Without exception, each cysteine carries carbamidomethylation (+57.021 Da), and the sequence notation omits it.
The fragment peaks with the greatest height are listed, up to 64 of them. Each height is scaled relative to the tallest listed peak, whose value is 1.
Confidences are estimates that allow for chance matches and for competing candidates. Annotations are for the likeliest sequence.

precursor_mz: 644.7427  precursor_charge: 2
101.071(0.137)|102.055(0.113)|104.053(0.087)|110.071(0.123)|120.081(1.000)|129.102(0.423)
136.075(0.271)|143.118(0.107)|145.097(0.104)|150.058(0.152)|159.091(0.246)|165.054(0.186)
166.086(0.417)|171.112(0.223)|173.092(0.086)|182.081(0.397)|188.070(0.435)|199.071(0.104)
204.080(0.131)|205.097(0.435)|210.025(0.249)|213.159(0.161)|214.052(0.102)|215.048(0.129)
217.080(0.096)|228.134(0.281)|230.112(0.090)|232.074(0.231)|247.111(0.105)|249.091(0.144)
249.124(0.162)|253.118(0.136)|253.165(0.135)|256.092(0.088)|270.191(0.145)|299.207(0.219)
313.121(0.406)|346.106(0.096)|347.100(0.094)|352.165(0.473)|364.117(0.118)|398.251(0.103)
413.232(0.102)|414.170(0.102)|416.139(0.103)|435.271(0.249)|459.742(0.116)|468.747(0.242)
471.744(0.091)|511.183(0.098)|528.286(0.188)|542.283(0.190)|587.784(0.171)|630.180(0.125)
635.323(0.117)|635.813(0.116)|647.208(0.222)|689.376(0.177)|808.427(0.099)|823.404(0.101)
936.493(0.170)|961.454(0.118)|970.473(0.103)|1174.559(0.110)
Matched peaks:
166.086,y1+
313.121,y2+
414.170,y3+
232.074,b2+
347.100,b3+
647.208,b6+
249.124,y2-CH4SO+
511.183,y4-H2O+
630.180,b6-NH3+
204.080,a2+
346.106,int DTM(ox)-H2O
364.117,int DTM(ox)
416.139,int DGNE
102.055,Imm-E
104.053,Imm-M
120.081,Imm-F
Putative peptide: ACDGNEIDTM(ox)F
Certainty: very high, 99%
Modifications: oxidation on M10
Elemental formula: C51H77N13O22S2
Theoretical neutral mass: 1287.4748 Da
Bond coverage: 6 of 10
Order not fixed by the main ion series: A1-C2, G4-E6, I7-D8
Likely co-fragmented peptide: LGGVDKHTQFW [z=2] - b2+ 171.112, y1+ 205.097, b3+ 228.134, y2+ 352.165, b8+ 808.427, b9+ 936.493, y7+ 961.454, y10+ 1174.559

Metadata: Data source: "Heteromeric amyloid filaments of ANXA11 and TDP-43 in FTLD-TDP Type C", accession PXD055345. This sample is of Homo sapiens origin. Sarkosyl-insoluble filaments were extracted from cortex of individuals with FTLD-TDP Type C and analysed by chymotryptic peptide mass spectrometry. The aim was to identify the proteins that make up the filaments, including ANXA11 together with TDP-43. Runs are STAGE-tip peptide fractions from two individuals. Sample conditions: material: prefrontal cortex, sarkosyl-insoluble filament extract; clinical group: FTLD-TDP type C; extract: sarkosyl-insoluble, chymotrypsin digest; fraction: 1. The peptides result from digestion with chymotrypsin. Run on Q Exactive Plus, fragmented with HCD.